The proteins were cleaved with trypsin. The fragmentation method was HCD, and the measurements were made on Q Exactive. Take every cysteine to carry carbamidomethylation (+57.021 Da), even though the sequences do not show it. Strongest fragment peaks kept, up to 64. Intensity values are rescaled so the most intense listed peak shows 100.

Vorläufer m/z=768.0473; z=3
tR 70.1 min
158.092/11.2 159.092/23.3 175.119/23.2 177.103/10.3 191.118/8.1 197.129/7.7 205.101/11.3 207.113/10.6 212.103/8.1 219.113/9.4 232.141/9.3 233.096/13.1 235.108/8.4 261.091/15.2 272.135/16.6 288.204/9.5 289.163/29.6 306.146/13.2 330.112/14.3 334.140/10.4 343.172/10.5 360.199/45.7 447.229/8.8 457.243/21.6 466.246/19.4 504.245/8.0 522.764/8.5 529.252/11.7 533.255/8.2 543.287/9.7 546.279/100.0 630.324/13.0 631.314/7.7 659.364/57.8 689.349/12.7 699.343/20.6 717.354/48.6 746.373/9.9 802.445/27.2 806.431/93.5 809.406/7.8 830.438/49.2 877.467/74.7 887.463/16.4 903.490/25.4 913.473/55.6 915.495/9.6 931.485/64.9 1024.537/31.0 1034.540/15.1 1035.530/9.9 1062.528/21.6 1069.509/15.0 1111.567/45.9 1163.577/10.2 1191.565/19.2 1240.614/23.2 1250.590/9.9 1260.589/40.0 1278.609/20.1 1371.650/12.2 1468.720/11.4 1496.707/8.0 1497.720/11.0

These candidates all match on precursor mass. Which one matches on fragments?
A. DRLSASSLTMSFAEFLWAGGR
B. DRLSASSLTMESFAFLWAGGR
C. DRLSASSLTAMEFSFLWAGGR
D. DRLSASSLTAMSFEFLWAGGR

B. b and y ions matched: 18 for A, 23 for B, 17 for C and 16 for D.

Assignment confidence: 0.99
Annotated peaks:
m/z 175.119: y1
m/z 232.141: y2
m/z 289.163: y3
m/z 360.199: y4
m/z 546.279: y5
m/z 659.364: y6
m/z 806.431: y7
m/z 877.467: y8
m/z 1024.537: y9
m/z 1111.567: y10
m/z 1240.614: y11
m/z 1371.650: y12
m/z 272.135: b2
m/z 543.287: b5
m/z 630.324: b6
m/z 717.354: b7
m/z 830.438: b8
m/z 931.485: b9
m/z 466.246: b9 2+
m/z 1062.528: b10
m/z 1191.565: b11
m/z 1278.609: b12
m/z 1496.707: b14
m/z 158.092: y1-NH3
m/z 343.172: y4-NH3
m/z 529.252: y5-NH3
m/z 699.343: b7-H2O
m/z 913.473: b9-H2O
m/z 457.243: b9-H2O 2+
m/z 522.764: b10-H2O 2+
m/z 1260.589: b12-H2O
m/z 802.445: a8
m/z 903.490: a9
m/z 1163.577: a11
m/z 1468.720: a14
m/z 191.118: internal FA-CO
m/z 205.101: internal TM-CO
m/z 207.113: internal SF-CO
m/z 219.113: internal FA
m/z 233.096: internal TM
m/z 235.108: internal SF
m/z 261.091: internal ME
m/z 306.146: internal SFA
m/z 159.092: imm. W
m/z 1497.720: b14 isotope